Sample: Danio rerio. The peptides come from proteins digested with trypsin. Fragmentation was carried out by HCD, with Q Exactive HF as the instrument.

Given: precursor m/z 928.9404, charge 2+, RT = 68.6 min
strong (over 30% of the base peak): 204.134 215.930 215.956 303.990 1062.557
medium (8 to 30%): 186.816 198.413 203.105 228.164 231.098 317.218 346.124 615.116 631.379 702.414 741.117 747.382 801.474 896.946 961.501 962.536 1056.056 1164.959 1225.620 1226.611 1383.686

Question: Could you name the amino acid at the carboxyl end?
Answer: Residue: lysine (K).

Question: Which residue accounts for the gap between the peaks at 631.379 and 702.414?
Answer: With a residue mass of 71.037, alanine (A) matches the gap of 71.035.

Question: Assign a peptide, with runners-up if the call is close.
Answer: TEDQGTYTC[Carbamidomethyl]VASNILGK
Match probability: 0.99

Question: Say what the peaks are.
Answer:
204.134	y2
317.218	y3
631.379	y6
702.414	y7
801.474	y8
961.501	y9
1062.557	y10
1225.620	y11
1383.686	y13
231.098	b2
346.124	b3
747.382	y14-H2O++
203.105	a2

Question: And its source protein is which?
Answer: Neural cell adhesion molecule L1 (nfasca, A0AB32U331), residues 508 to 524.